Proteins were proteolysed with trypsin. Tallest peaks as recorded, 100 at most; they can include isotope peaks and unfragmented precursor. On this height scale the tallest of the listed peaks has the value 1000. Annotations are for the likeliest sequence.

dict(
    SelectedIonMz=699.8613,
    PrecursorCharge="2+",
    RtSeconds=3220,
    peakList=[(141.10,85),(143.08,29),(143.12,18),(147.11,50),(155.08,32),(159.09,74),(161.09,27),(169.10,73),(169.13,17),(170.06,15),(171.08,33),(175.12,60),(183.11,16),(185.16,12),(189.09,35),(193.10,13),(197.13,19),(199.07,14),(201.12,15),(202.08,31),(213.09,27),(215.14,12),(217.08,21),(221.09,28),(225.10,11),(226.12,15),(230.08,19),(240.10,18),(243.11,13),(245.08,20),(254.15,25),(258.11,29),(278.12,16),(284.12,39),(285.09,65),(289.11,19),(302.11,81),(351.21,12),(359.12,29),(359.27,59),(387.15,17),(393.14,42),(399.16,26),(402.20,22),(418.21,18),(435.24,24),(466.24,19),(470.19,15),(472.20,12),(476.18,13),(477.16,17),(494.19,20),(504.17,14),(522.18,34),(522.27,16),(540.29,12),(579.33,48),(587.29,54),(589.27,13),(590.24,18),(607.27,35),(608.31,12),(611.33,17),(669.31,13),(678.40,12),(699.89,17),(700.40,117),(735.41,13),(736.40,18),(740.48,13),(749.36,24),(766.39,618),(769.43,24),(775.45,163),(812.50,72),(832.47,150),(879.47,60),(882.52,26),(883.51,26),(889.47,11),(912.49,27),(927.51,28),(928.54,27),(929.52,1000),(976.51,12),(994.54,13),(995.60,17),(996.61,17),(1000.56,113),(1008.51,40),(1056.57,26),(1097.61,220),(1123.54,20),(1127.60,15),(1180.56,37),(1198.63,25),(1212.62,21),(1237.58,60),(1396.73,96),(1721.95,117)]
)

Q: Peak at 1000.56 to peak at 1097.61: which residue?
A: The separation is 97.05, consistent with proline (P) at residue mass 97.05.

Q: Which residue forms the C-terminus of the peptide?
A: R, arginine.

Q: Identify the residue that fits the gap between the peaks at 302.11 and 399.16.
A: A difference of 97.05 is observed; it matches proline (P), residue mass 97.05.

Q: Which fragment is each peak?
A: 175.12: y1 +R | 466.24: y3 +QY | 579.33: y4 +L | 775.45: y6 +PV | 832.47: y7 +G | 929.52: y8 +P | 1000.56: y9 +A | 1097.61: y10 +P | 302.11: b2 +WD | 399.16: b3 +P | 912.49: y8-NH3 | 141.10: int(PA-CO) | 155.08: int(PG) | 169.10: int(PA) | 169.13: int(PV-CO) | 197.13: int(PV) | 213.09: int(DP) | 226.12: int(APG) | 254.15: int(GPV) | 284.12: int(DPA) | 351.21: int(PGPV) | 159.09: Imm-W

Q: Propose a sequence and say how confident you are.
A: WDPAPGPVLQYR - very high, 99%

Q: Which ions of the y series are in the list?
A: y1, y3, y4, y6, y7, y8, y9 and y10.